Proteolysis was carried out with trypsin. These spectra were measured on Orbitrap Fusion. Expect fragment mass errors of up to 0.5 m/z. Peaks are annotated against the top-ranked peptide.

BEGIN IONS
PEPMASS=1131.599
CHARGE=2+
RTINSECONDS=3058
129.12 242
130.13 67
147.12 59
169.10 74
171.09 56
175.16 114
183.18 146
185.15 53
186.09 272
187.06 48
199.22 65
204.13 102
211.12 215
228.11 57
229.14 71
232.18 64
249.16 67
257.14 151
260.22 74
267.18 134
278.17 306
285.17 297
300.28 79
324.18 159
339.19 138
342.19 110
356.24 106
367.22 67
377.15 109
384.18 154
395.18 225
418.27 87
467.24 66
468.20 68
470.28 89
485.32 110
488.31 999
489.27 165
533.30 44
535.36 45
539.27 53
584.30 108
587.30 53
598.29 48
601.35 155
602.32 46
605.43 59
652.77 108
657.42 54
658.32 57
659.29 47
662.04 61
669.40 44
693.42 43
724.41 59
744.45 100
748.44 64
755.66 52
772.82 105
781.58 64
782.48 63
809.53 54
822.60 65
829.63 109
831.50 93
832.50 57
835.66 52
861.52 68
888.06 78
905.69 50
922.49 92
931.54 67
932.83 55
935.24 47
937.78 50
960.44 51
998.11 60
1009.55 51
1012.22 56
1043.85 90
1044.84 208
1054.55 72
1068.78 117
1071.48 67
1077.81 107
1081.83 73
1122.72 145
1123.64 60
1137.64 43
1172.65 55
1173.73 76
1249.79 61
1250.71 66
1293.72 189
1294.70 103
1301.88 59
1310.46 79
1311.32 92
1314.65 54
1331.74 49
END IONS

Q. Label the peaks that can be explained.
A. 147.12 (y1), 278.17 (y2), 488.31 (y4), 601.35 (y5), 931.54 (y9), 1173.73 (y11), 829.63 (y15^2+), 267.18 (b2), 324.18 (b3), 395.18 (b4), 605.43 (b6), 960.44 (b9), 1331.74 (b12), 831.50 (b16^2+), 129.12 (y1-H2O), 260.22 (y2-H2O), 470.28 (y4-H2O), 584.30 (y5-NH3), 249.16 (b2-H2O), 377.15 (b4-H2O), 1071.48 (b10-H2O), 1314.65 (b12-NH3), 367.22 (a4), 1122.72 (parent-H2O^2+), 489.27 (y4 isotope), 602.32 (y5 isotope)

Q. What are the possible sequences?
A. EHGAPIKNIENQSSGVIPIMK (confidence 99%)